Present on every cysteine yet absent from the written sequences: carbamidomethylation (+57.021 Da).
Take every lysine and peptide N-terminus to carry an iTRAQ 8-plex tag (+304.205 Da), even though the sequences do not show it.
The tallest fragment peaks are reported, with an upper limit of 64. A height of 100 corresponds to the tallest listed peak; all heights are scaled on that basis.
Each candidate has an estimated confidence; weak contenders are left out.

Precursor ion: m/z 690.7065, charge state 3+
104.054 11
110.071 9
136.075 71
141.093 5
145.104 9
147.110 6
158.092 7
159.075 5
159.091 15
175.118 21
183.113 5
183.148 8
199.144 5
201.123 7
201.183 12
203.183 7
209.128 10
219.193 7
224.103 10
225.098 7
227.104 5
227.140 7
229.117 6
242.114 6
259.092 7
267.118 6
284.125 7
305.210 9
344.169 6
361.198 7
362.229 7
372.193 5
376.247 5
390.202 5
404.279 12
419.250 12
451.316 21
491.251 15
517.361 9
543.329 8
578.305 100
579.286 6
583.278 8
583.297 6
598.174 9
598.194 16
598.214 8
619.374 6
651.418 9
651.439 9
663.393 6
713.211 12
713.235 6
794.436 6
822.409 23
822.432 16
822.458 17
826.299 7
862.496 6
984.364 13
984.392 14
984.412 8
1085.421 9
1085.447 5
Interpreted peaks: 175.118 y1 +R | 583.278 y5 | 419.250 b1 +N | 619.374 b3 +LS | 158.092 y1-NH3 | 136.075 imm. Y | 305.210 intact tag
Ranked matches: {"NLSVEAEVDLLSYSAR": "tentative"}
Neutral mass: 2069.098 Da

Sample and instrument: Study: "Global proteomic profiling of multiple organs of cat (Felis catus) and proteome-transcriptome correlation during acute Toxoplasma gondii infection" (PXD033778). This one is from Felis catus. Conditions of this sample: time: 7 days post-infection. Protease used: trypsin. MS instrument: TripleTOF 5600.